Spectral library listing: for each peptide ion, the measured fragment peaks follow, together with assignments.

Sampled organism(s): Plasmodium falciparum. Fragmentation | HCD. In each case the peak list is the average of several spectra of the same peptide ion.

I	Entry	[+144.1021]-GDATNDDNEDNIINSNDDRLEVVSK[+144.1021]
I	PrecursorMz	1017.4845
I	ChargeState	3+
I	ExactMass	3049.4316
|mass|relative abundance|assignment|
|-----|-----|-----|
|291.217|100|y1|
|317.160|77|b2|
|378.249|64|y2|
|388.198|44|b3|
|110.072|35||
|145.109|33|whole tag|
|718.318|32|b6|
|136.077|30||
|487.813|26|y7++|
|471.234|25|b4-H2O|
|545.326|25|y8++|
|229.094|23||
|230.079|23|internal-ND|
|833.346|22|b7|
|477.319|21|y3|
|404.301|20||
|603.289|19|b5|
|212.068|16||
|228.183|16||
|228.136|15|internal-NI|
|405.260|15||
|576.387|15|y4|
|930.512|14|y15++|
|244.094|14|internal-NE|
|1011.486|14|precursor-H2O+++|
|489.246|13|b4|
|202.084|13|internal-NS|
|200.141|12|internal-NI-CO|
|1191.463|11|b10|
|184.073|11|internal-NS-H2O|
|127.088|11||
|129.103|11||
|326.112|11||
|760.403|11|y12++|
|216.099|11|internal-TN|
|974.619|11|y7|
|816.943|10|y13++|
|245.174|10||
|175.120|10||
|133.061|10||
How sure: 0.99

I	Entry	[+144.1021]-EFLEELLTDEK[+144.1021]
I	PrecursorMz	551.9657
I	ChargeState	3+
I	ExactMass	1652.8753
|mass|relative abundance|assignment|
|-----|-----|-----|
|792.393|100|b5|
|420.259|65|y2|
|291.216|58|y1|
|636.334|54|y4|
|663.350|46|b4|
|166.087|33||
|436.743|32||
|535.284|32|y3|
|534.307|31|b3|
|510.278|30||
|110.072|26||
|136.076|25||
|402.249|25|y2-H2O|
|905.478|23|b6|
|421.222|23|b2|
|102.055|16|imm E|
|566.821|14||
|145.109|13|whole tag|
|274.153|13|b1|
|749.418|12|y5|
|717.409|12||
|159.092|11||
|215.140|10|internal-LT|
|506.312|9|a3|
|602.341|9||
|230.115|9||
|501.282|9||
|237.124|9||
|731.408|9|y5-H2O|
|175.120|8||
|430.244|8||
|735.420|8||
|427.739|8||
|496.281|8|y7++|
|422.748|8|y6-H2O++|
|404.301|7||
|764.397|7|a5|
|386.254|7||
|129.103|7||
|636.850|7||
How sure: 0.99

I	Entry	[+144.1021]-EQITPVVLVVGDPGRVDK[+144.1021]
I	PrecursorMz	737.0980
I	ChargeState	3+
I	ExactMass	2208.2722
|mass|relative abundance|assignment|
|-----|-----|-----|
|408.246|100|y6++|
|815.486|61|y6|
|402.211|33|b2|
|291.215|27|y1|
|598.332|24|b4-H2O|
|525.278|24|internal-PGRVD|
|616.343|23|b4|
|812.464|16|b6|
|197.128|16|internal-PV|
|296.197|14|internal-PVV|
|274.152|13|b1|
|169.133|12|internal-PV-CO|
|911.533|12|b7|
|797.476|11|y14++|
|145.108|10|whole tag|
|487.300|9|a3|
|671.384|8||
|409.281|8|internal-PVVL|
|543.288|7||
|572.313|7||
|246.157|7|a1|
|987.534|7|y8|
|1086.602|7|y9|
|516.298|6||
|399.734|5|y6-NH3++|
|298.176|5|internal-TPV|
|407.243|4||
|348.196|4||
|508.349|4|internal-PVVLV|
|848.000|4|y15++|
|213.159|4|internal-VL|
|649.882|4|y11++|
|1185.672|4|y10|
|456.271|4||
|960.040|4|b17++|
|397.245|4|internal-TPVV|
|1024.616|4|b8|
|593.340|4|y10++|
|505.311|4|y3|
|543.805|3|y9++|
How sure: 0.99

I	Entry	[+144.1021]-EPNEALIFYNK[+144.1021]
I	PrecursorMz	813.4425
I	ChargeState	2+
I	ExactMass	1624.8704
|mass|relative abundance|assignment|
|-----|-----|-----|
|291.216|100|y1|
|274.153|80|b1|
|145.109|74|whole tag|
|715.393|71|y4|
|246.158|71|a1|
|110.072|65||
|568.324|48|y3|
|405.260|47|y2|
|136.076|41|imm Y|
|828.478|32|y5|
|412.185|32|internal-PNEA|
|341.147|32|internal-PNE|
|685.330|29|b5|
|798.415|27|b6|
|212.104|24|internal-PN|
|175.120|23||
|525.269|22|internal-PNEAL|
|226.120|22||
|1352.741|21|y10|
|129.103|19||
|614.293|18|b4|
|288.136|18||
|228.183|16||
|147.113|16||
|461.177|15||
|941.563|15|y6|
|404.301|14||
|1094.514|13||
|1012.600|12|y7|
|244.094|12|internal-NE|
|316.131|12||
|582.340|12||
|388.233|12|y2-NH3|
|1165.554|12||
|911.502|10|b7|
|395.157|10||
|315.132|10|internal-NEA|
|213.088|9||
|102.055|9|imm E|
|101.071|9||
How sure: 0.99

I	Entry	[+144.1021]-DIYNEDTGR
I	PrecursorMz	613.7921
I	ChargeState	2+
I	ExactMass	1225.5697
|mass|relative abundance|assignment|
|-----|-----|-----|
|333.189|100|y3|
|260.137|99|b1|
|291.216|55||
|272.173|54||
|1082.476|50||
|110.072|47||
|854.367|42|y7|
|175.120|39|y1|
|348.238|37||
|967.452|33|y8|
|373.222|32|b2|
|145.109|31|whole tag|
|691.303|30|y6|
|188.151|27||
|459.234|25||
|129.103|22||
|388.197|21||
|687.347|20||
|136.076|19|imm Y|
|345.227|18|a2|
|404.301|18||
|259.154|18||
|232.141|16|y2|
|158.093|16|y1-NH3|
|448.217|16|y4|
|1081.553|15||
|536.286|15|b3|
|894.400|15|b6|
|650.330|13|b4|
|147.113|13||
|508.291|12|a3|
|1080.557|12||
|229.120|11||
|880.438|10||
|273.173|10||
|289.163|9||
|501.282|9||
|577.260|9|y5|
|130.087|9||
|133.044|9||
How sure: 0.99